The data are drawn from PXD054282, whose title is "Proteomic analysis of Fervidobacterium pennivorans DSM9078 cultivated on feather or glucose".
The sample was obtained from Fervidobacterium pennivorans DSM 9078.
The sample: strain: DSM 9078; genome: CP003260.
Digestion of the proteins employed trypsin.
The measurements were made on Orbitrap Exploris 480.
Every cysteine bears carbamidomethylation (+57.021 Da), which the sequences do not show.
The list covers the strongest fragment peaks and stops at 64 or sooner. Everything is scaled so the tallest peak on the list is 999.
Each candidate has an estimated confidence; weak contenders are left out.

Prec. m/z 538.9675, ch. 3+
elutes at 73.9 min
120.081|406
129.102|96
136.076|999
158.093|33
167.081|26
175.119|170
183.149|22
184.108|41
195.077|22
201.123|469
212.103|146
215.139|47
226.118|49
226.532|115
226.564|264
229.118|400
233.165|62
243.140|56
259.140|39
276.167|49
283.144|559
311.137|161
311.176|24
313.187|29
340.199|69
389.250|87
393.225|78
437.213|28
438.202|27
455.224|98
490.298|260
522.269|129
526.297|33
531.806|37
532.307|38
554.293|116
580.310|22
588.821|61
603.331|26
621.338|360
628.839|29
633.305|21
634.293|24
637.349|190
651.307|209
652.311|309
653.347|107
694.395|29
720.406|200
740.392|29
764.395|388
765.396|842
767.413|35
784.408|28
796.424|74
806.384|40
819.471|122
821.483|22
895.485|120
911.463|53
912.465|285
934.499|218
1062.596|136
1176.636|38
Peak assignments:
- y1 +R, 175.119
- y2 +T, 276.167
- y3 +L, 389.250
- y4 +T, 490.298
- y5 +M, 621.338
- y5^2, 311.176
- y6 +V, 720.406
- y7 +V, 819.471
- y8 +D, 934.499
- y9 +K, 1062.596
- y9^2, 531.806
- y10 +N, 1176.636
- y10^2, 588.821
- y11^2 +P, 637.349
- b2 +DL, 229.118
- b7, 796.424
- b8 +V, 895.485
- y1-NH3, 158.093
- y2-NH3, 259.140
- y5-H2O, 603.331
- y10-NH3^2, 580.310
- y11-NH3^2, 628.839
- b10-H2O^2, 554.293
- a2, 201.123
- internal-PNK, 340.199
- internal-PNKD, 455.224
- y9^2 13C, 532.307
Suggested sequence: DLIPNKDVVMTLTR
ID confidence: 99%
Elemental formula: C70H123N19O22S
Intensity explained: 37%
Bonds covered: 12 of 13
From protein: DNA gyrase subunit A (gyrA, H9UC65)
Protein positions: 516-529
Observed mass: 1613.881 Da
Stretches of unproven order: D1-L2
Further peaks fit a co-eluting peptide: YFLEEFAR (2+, m/z 537.77): b2 311.137, y3 393.225, y4 522.269, y5 651.307, y6 764.395, y7 911.463